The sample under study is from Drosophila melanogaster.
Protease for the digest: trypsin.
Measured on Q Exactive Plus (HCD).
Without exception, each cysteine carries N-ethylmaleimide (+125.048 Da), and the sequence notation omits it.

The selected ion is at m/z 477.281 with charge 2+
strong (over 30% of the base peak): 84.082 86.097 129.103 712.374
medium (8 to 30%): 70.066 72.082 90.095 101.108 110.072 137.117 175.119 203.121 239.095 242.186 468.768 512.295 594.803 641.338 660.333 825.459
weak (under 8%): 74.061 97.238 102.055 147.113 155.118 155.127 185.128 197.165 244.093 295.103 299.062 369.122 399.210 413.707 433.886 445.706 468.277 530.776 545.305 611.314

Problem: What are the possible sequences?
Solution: KLAELSHR
Confidence in the match: 99%
Other contenders: nothing close

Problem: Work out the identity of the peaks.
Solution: 84.082 [K-NH3 immonium], 86.097 [L/I immonium], 101.108 [a1], 102.055 [E immonium], 110.072 [H immonium], 175.119 [y1], 242.186 [b2], 399.210 [y3], 468.277 [parent-H2O(2+)], 468.768 [parent-NH3(2+)], 512.295 [y4], 641.338 [y5], 712.374 [y6], 825.459 [y7]

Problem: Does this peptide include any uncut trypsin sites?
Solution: Missed after K1; count 1.